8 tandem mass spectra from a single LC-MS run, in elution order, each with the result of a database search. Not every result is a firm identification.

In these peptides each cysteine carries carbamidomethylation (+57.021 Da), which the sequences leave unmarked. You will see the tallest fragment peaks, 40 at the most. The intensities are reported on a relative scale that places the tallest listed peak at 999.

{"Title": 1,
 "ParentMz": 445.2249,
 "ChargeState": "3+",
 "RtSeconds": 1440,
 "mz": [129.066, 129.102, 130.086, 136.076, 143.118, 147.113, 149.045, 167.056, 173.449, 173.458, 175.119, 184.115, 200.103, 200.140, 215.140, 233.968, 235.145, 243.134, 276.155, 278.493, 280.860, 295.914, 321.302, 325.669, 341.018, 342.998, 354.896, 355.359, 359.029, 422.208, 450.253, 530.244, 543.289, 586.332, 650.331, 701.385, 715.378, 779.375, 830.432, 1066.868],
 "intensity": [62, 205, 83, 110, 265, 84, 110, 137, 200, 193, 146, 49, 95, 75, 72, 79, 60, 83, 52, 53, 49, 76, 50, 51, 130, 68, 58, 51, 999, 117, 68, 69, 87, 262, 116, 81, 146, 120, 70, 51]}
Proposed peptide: unknown
Precursor neutral mass: 1332.653 Da

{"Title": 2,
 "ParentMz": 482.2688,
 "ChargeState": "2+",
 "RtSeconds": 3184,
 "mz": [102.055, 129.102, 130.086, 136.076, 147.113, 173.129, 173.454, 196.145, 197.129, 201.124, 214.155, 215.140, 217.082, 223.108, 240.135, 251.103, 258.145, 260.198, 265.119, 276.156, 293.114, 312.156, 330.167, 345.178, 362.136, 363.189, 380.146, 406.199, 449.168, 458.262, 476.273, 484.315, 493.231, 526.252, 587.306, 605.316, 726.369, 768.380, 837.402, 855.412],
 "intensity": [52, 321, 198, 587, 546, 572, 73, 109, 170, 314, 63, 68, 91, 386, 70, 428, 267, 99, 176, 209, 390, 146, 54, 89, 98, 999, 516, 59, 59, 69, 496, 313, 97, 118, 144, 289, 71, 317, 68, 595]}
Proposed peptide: no peptide assigned
Precursor neutral mass: 962.523 Da

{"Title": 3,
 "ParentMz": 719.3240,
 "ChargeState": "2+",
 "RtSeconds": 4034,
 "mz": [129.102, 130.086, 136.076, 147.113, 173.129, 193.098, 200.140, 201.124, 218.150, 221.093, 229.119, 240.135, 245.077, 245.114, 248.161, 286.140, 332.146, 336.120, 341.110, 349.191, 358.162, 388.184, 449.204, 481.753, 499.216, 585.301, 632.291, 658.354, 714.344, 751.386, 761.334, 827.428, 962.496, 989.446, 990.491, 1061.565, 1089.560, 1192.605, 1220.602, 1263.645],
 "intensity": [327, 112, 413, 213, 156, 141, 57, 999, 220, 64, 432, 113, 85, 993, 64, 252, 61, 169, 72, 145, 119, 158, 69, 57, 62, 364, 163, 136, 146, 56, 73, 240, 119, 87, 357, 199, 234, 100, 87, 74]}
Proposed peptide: unknown
Precursor neutral mass: 1436.633 Da
Seems to contain ions of: ALREDELYVMAK/2 at m/z 719.37, with y1 147.113, y2 218.150, y3 349.191, b5 585.301, b6 714.344, b7 827.428, b8 990.491, b9 1089.560, b10 1220.602

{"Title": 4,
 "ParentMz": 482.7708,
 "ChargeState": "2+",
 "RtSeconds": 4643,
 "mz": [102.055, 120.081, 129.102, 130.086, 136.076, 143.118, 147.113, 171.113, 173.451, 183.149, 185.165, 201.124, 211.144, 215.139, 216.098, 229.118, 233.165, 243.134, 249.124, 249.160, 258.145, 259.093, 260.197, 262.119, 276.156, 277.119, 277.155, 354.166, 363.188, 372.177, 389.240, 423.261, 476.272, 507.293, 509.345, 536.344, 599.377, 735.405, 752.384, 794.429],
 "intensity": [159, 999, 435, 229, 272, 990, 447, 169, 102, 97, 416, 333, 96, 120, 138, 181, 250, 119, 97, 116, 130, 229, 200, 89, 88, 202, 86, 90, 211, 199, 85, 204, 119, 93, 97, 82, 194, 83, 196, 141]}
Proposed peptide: LVFEISEK (0.95)
Calculated monoisotopic mass: 963.5277 Da | Precursor neutral mass: 963.527 Da
Annotation:
- y1, 147.113
- y2, 276.156
- y3, 363.188
- y4, 476.272
- y6, 752.384
- y1-H2O, 129.102
- y1-NH3, 130.086
- y2-H2O, 258.145
- a2, 185.165
- E immonium, 102.055
- F immonium, 120.081

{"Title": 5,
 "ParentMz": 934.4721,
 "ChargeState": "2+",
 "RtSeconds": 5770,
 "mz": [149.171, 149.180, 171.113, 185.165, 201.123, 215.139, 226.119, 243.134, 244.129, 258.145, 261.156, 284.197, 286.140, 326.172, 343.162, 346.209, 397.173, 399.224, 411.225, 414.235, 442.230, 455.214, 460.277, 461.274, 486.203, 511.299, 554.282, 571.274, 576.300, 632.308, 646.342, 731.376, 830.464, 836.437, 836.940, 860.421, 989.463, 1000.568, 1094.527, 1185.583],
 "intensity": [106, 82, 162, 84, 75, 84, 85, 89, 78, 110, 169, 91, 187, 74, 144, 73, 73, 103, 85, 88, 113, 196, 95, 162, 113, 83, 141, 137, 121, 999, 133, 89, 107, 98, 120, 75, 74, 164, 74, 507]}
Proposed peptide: unknown
Precursor neutral mass: 1866.930 Da

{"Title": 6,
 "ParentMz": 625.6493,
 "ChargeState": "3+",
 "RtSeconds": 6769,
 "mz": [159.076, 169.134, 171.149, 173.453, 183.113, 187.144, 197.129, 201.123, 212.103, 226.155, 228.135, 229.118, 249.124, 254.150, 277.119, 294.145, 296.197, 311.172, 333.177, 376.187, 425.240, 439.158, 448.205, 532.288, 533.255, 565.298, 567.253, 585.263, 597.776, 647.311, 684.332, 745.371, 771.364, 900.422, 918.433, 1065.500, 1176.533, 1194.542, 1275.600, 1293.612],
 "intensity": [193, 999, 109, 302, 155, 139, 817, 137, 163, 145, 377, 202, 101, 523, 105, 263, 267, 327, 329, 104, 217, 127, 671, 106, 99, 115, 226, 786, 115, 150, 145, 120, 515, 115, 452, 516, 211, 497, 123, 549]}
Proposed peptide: no reliable match
Precursor neutral mass: 1873.926 Da

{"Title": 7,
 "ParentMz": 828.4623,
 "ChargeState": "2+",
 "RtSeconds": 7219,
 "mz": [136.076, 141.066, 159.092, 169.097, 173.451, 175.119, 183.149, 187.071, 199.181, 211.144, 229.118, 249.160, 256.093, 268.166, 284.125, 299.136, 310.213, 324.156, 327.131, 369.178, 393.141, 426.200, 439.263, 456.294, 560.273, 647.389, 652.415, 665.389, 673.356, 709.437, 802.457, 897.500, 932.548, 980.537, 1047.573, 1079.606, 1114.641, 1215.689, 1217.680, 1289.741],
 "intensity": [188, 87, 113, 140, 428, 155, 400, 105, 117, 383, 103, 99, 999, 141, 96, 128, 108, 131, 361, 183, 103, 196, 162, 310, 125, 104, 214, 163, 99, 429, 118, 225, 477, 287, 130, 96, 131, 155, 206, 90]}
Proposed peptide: none found
Precursor neutral mass: 1654.910 Da

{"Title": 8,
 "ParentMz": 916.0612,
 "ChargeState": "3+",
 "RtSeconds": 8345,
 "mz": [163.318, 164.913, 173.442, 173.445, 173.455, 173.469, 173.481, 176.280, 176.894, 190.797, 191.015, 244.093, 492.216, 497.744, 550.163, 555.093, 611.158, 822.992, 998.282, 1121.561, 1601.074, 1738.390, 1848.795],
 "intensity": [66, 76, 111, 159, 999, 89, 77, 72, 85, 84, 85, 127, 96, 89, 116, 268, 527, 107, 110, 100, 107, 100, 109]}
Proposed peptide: not identified
Precursor neutral mass: 2745.162 Da

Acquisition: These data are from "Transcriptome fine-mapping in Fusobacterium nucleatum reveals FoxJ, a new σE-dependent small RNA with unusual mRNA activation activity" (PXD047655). Species: Fusobacterium nucleatum subsp. nucleatum ATCC 23726. Digested with trypsin. Acquired on Orbitrap Fusion with HCD.